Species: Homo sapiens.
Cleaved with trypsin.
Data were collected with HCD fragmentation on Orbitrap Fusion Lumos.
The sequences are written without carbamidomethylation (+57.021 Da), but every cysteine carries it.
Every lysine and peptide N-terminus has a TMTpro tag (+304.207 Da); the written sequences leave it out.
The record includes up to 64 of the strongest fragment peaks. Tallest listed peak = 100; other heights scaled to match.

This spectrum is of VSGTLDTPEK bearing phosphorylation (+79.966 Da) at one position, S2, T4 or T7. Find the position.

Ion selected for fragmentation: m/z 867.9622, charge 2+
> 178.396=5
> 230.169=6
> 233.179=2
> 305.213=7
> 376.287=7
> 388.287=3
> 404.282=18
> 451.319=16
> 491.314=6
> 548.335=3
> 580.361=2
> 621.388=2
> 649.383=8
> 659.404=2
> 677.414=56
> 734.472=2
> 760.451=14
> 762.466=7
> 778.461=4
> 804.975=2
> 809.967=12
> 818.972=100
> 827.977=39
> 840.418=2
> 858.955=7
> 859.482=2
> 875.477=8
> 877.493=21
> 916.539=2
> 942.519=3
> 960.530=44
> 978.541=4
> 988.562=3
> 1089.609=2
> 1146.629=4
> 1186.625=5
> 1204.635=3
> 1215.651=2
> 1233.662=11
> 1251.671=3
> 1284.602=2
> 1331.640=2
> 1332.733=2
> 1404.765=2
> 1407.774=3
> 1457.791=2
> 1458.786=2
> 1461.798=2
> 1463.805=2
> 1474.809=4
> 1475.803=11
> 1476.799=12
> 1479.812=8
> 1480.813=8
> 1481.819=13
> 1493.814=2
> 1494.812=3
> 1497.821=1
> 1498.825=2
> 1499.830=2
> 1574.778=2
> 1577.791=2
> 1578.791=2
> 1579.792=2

Site: T7. Peptide: VSGTLDT(+79.97)PEK. On the basis of b4 at 649.383, b5 at 762.466 and b6 at 877.493, the site that fits is T7, not T4. T7 fits b4 at 649.383, b5 at 762.466 and b6 at 877.493; the alternative, S2, fails to.

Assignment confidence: almost certain
Assignments: y1 451.32, y2 580.36, y3 677.41, y9 1331.64, b1 404.28, b2 491.31, b3 548.34, b4 649.38, b5 762.47, b6 877.49, b9 1284.60, y3-H2O 659.40, y4-H3PO4 760.45, y4-H2O 840.42, y5-H3PO4 875.48, y6-H3PO4 988.56, y7-H3PO4 1089.61, y8-H3PO4 1146.63, y9-H3PO4 1233.66, b6-H2O 859.48, b7-H3PO4 960.53, b9-H3PO4 1186.63, a1 376.29, a4 621.39, a5 734.47, precursor-H3PO4^2 818.97, precursor-H2O^2 858.96, whole tag 305.21